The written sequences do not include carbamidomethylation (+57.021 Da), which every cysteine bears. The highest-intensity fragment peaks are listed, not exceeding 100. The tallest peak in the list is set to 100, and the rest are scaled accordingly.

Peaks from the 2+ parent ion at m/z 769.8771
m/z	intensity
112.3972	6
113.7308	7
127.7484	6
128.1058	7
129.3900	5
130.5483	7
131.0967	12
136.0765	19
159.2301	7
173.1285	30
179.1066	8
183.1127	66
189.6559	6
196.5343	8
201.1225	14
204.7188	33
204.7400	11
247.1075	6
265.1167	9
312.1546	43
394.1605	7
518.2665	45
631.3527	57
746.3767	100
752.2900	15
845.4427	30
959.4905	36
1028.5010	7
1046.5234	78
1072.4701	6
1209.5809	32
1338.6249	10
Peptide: VTEYSNVDISNAGR[+14.0157]
Confidence: 85%
Modified residues: methylation on R14; Error: +1.6 ppm; Backbone bonds with an ion: 8 of 13; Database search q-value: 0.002; Observed mass: 1537.740 Da
Marked peaks: immonium Y at 136.0765, a_2 at 173.1285, b_2-H2O at 183.1127, b_2 at 201.1225, b_3-H2O at 312.1546, internal-TEY at 394.1605, y_5 at 518.2665, y_6 at 631.3527, y_7 at 746.3767, y_8 at 845.4427, y_9 at 959.4905, y_10-H2O at 1028.5010, y_10 at 1046.5234, y_11 at 1209.5809, y_12 at 1338.6249

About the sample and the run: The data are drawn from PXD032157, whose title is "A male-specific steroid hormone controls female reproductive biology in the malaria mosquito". Sample from Anopheles gambiae str. PEST. Proteolytic enzyme: trypsin. Instrument: Q Exactive HF (fragmentation by HCD).